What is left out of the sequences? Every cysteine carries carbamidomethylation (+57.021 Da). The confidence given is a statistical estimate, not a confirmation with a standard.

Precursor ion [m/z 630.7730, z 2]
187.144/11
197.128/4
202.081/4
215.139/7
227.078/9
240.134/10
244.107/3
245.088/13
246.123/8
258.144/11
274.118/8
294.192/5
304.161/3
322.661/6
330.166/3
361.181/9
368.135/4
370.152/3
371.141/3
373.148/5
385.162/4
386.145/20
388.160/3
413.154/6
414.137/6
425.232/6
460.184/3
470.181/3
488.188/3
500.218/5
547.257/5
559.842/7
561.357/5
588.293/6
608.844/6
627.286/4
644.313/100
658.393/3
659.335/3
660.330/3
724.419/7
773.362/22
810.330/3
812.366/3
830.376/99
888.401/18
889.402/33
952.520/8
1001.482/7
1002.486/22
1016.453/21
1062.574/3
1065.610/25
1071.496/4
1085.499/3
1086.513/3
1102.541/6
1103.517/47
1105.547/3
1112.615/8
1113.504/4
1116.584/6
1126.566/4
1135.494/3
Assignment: (+43.01)-NSWGEPWGER [0.99]
Elemental formula: C55H73N17O18 | Precursor error: -0.4 ppm | Intensity explained: 50% | Cleavages seen: 7 of 9 | Measured neutral mass: 1259.531 Da | Stretches of unproven order: N1-S2, E9-R10
Fragment assignments:
187.144/11 (n/a)
197.128/4 (n/a)
202.081/4 (n/a)
215.139/7 (n/a)
227.078/9 (b2-H2O)
240.134/10 (n/a)
244.107/3 (internal-WG)
245.088/13 (b2)
246.123/8 (internal-SW-CO)
258.144/11 (n/a)
274.118/8 (internal-SW)
294.192/5 (n/a)
304.161/3 (y2)
322.661/6 (y5++)
330.166/3 (n/a)
361.181/9 (y3)
368.135/4 (n/a)
370.152/3 (n/a)
371.141/3 (n/a)
373.148/5 (internal-WGE)
385.162/4 (n/a)
386.145/20 (n/a)
388.160/3 (n/a)
413.154/6 (b3-H2O)
414.137/6 (b3-NH3)
425.232/6 (n/a)
460.184/3 (internal-SWGE)
470.181/3 (b4-H2O)
488.188/3 (b4)
500.218/5 (y8-NH3++)
547.257/5 (y4)
559.842/7 (n/a)
561.357/5 (n/a)
588.293/6 (n/a)
608.844/6 (n/a)
627.286/4 (y5-NH3)
644.313/100 (y5)
658.393/3 (n/a)
659.335/3 (n/a)
660.330/3 (n/a)
724.419/7 (n/a)
773.362/22 (y6)
810.330/3 (n/a)
812.366/3 (y7-H2O)
830.376/99 (y7)
888.401/18 (n/a)
889.402/33 (n/a)
952.520/8 (n/a)
1001.482/7 (n/a)
1002.486/22 (n/a)
1016.453/21 (y8)
1062.574/3 (n/a)
1065.610/25 (n/a)
1071.496/4 (n/a)
1085.499/3 (n/a)
1086.513/3 (n/a)
1102.541/6 (n/a)
1103.517/47 (n/a)
1105.547/3 (n/a)
1112.615/8 (n/a)
1113.504/4 (n/a)
1116.584/6 (n/a)
1126.566/4 (n/a)
1135.494/3 (n/a)

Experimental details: organism=Homo sapiens. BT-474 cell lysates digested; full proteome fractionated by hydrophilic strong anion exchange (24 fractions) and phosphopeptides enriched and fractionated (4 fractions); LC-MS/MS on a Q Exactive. Sample conditions: strain: BT-474; material: cultured breast cancer cells; extract: full proteome, hydrophilic strong anion exchange fractionation; fraction: 21. Proteins were proteolysed with trypsin. How were the ions fragmented? By HCD.